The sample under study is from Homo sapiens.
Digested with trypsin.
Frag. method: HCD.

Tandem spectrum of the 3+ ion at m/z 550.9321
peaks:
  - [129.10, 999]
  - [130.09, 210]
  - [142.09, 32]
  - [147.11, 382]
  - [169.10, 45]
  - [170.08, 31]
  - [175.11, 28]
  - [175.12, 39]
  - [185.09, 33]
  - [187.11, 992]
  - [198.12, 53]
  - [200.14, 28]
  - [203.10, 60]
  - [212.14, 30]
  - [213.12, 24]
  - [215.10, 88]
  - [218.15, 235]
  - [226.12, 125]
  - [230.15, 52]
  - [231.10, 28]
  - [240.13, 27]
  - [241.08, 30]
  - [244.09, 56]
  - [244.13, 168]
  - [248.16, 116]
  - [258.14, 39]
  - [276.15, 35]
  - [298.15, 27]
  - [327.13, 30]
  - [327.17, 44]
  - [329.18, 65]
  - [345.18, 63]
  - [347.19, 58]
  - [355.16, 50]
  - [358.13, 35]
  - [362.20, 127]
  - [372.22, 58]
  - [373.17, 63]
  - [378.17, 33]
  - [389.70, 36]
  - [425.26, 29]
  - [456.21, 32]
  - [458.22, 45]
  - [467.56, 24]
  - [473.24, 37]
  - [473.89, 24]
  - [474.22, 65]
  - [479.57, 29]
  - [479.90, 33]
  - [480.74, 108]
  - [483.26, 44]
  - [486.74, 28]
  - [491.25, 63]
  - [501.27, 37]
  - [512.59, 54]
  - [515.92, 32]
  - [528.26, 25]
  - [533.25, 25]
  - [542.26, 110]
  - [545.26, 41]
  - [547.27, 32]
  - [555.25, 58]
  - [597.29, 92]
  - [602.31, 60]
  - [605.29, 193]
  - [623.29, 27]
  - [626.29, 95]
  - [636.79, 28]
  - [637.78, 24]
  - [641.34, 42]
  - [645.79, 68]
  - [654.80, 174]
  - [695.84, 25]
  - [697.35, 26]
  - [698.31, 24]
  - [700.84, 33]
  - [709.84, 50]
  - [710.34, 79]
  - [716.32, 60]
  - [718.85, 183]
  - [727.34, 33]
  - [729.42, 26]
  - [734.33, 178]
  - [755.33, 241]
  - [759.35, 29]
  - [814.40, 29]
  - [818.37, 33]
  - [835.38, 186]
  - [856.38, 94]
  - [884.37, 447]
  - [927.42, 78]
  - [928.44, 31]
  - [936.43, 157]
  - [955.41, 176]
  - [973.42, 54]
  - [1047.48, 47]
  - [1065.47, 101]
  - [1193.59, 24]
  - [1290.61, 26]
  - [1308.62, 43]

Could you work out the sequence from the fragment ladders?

Converting the precursor at m/z 550.9321 (3+) to neutral mass gives 1649.774 Da.

y series, read from the C-terminus, starting from water plus a proton (19.018):
y1 147.11: +128.09 = K
y2 248.16: +101.05 = T
y3 362.20: +114.04 = N
y4 491.25: +129.05 = E
y5 605.29: +114.04 = N
y6 734.33: +129.04 = E
y7 835.38: +101.05 = T
y8 936.43: +101.05 = T
y9 1065.47: +129.04 = E
Going from the last y ion to the whole peptide (MH+): 585.31 = a gap, left open

b ions: N-terminus first, starting mass one proton (1.007):
b2 215.10: +214.09 = tentatively D + V, order unknown
b4 458.22: +243.12 = tentatively D + K, or G + W, or R + S, order unknown

The complement of y 1065.47 lies 128.10 from b 458.22: K

Sequence with mass gaps: [gap 214.09][gap 243.12]KETTENENTK.

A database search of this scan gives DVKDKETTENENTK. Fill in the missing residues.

214.09: DV, 214.095 by calculation
243.12: KD, 243.122 by calculation
Its calculated mass is 1649.774 Da, and the precursor gives 1649.774.

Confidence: very high
Peak assignments:
* 147.11 = y1
* 248.16 = y2
* 362.20 = y3
* 491.25 = y4
* 605.29 = y5
* 734.33 = y6
* 835.38 = y7
* 936.43 = y8
* 1065.47 = y9
* 597.29 = y10^2
* 654.80 = y11^2
* 718.85 = y12^2
* 479.57 = y12^3
* 512.59 = y13^3
* 215.10 = b2
* 458.22 = b4
* 129.10 = y1-H2O
* 130.09 = y1-NH3
* 230.15 = y2-H2O
* 345.18 = y3-NH3
* 473.24 = y4-H2O
* 474.22 = y4-NH3
* 716.32 = y6-H2O
* 645.79 = y11-H2O^2
* 709.84 = y12-H2O^2
* 710.34 = y12-NH3^2
* 697.35 = b6-H2O
* 636.79 = b11-NH3^2
* 187.11 = a2
* 545.26 = precursor-NH3^3
* 175.11 = internal TT-CO
* 185.09 = internal TT-H2O
* 203.10 = internal TT
* 231.10 = internal ET
* 240.13 = internal KE-H2O
* 244.09 = internal EN
* 244.13 = internal KD
* 258.14 = internal KE
* 355.16 = internal DKE-H2O
* 358.13 = internal NEN
* 372.22 = internal KDK
* 373.17 = internal DKE
* 501.27 = internal KDKE
* 479.90 = y12^3+i